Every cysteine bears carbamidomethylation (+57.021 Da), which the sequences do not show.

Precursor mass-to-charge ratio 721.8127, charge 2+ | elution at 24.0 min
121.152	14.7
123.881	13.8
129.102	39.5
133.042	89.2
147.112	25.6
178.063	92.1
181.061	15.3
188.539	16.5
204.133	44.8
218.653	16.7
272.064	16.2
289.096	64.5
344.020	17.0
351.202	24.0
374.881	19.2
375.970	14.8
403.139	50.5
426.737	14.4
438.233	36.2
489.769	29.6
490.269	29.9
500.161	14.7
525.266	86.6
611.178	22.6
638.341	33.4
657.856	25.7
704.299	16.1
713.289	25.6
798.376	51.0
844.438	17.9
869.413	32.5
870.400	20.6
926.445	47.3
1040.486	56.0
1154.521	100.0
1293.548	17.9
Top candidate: CQNNGACISSFGK
Confidence: near certain
Monoisotopic mass: 1441.6078 Da
Mass error: +2.1 ppm
Cleavages seen: 11 of 12
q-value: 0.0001
Measured neutral mass: 1441.611 Da
Peak annotations: 129.102 y1-H2O, 133.042 a1, 147.112 y1, 204.133 y2, 289.096 b2, 351.202 y3, 403.139 b3, 438.233 y4, 500.161 b4-NH3, 525.266 y5, 638.341 y6, 713.289 precursor-NH3²⁺, 798.376 y7, 869.413 y8, 926.445 y9, 1040.486 y10, 1154.521 y11

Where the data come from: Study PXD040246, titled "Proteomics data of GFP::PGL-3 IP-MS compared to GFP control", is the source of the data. Origin (species): Caenorhabditis elegans. Sample conditions: material: embryos; treatment: heat stress (26 °C); extract: GFP-Trap immunoprecipitation. Digest: trypsin. The instrument was Orbitrap Exploris 480, and the fragmentation method was HCD.